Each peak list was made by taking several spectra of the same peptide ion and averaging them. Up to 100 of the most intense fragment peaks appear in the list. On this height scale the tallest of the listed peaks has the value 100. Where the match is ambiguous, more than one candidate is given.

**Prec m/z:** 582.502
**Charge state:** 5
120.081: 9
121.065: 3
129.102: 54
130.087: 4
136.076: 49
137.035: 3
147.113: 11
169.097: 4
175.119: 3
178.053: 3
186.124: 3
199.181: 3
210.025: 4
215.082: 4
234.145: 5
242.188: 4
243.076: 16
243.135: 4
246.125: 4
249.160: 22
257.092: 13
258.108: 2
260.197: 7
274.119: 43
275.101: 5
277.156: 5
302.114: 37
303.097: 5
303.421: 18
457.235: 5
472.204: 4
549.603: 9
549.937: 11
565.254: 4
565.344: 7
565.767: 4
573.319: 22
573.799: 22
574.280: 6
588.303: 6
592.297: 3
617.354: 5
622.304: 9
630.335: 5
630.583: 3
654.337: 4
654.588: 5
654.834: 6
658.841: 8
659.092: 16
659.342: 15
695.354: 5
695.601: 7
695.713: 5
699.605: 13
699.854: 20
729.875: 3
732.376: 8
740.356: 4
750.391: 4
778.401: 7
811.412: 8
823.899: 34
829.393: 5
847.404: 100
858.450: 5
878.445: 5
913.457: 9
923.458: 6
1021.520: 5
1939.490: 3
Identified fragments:
ion	m/z
y1	147.11
y2	234.15
y6	622.30
y7	750.39
y8	913.46
y8++	457.24
y10++	588.30
y15++	823.90
y15+++	549.60
y16+++	592.30
b2	277.16
b9	1021.52
y1-H2O	129.10
y1-NH3	130.09
b16-H2O++	858.45
a2	249.16
int. PASTD	472.20
imm. Y	136.08
y15+++ isotope	549.94
Possible sequences:
1. LYN(deam)GKETITLKPASTDYVYKTESASK (90%)
PTMs: deamidation on N3; Formula: C130H206N30O45; Theoretical neutral mass: 2907.4753 Da; Share of listed intensity explained: 33%; Bonds covered: 10 of 25

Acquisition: Sample species: Escherichia coli. The experiment used HCD for fragmentation.